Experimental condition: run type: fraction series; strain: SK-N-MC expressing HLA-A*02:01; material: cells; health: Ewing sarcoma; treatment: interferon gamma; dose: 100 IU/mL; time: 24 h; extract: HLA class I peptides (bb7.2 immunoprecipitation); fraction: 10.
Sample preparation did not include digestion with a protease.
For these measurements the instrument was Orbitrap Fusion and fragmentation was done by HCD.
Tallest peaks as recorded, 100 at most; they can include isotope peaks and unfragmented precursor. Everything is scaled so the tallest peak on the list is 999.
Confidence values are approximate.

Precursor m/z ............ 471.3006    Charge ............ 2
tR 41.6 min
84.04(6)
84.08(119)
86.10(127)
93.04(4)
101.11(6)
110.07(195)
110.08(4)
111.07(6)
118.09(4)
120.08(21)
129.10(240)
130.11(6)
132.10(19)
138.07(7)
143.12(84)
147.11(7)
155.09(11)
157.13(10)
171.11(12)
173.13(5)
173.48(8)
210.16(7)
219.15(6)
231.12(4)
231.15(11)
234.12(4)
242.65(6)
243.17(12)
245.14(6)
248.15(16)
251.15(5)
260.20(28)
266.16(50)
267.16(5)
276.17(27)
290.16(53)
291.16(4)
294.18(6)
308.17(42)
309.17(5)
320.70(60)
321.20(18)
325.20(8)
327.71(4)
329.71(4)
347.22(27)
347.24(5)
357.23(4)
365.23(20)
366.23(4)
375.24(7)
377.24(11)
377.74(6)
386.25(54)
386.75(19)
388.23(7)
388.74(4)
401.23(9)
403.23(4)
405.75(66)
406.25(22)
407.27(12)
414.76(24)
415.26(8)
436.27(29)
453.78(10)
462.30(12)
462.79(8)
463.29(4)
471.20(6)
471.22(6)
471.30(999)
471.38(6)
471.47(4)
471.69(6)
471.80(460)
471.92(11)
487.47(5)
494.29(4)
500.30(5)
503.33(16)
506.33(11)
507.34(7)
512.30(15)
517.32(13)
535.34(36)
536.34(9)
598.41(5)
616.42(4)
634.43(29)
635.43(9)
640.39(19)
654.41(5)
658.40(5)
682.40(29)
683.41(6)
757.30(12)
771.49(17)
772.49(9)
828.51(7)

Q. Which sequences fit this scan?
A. GLHKVFKL, very strong, 99%

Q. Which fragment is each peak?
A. immonium K-NH3 = 84.08, immonium L/I = 86.10, immonium K = 101.11, immonium H = 110.07, immonium H isotope = 111.07, immonium F = 120.08, y1 = 132.10, a2 = 143.12, b2 = 171.11, y2-NH3 = 243.17, int(LH) = 251.15, y2 = 260.20, int(HK) = 266.16, int(HK) isotope = 267.16, int(FK) = 276.17, b3-H2O = 290.16, b3-H2O isotope = 291.16, b3 = 308.17, b3 isotope = 309.17, int(HKV) = 365.23, int(HKV) isotope = 366.23, int(KVF) = 375.24, y6++ = 386.25, y6++ isotope = 386.75, b7++ = 405.75, b7++ isotope = 406.25, y3 = 407.27, b4 = 436.27, parent-H2O++ = 462.30, parent-NH3++ = 462.79, parent-NH3++ isotope = 463.29, parent++ = 471.30, int(KVFK) = 503.33, y4 = 506.33, a5 = 507.34, int(HKVF) = 512.30, b5-H2O = 517.32, b5 = 535.34, b5 isotope = 536.34, y5 = 634.43, y5 isotope = 635.43, a6 = 654.41, b6 = 682.40, b6 isotope = 683.41, y6 = 771.49, y6 isotope = 772.49

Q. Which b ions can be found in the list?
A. b2, b3, b4, b5, b6 and b7.

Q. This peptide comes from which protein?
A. DNA topoisomerase 2-alpha (TOP2A, P11388), residues 984 to 991 (other genes whose proteins hold it: 1).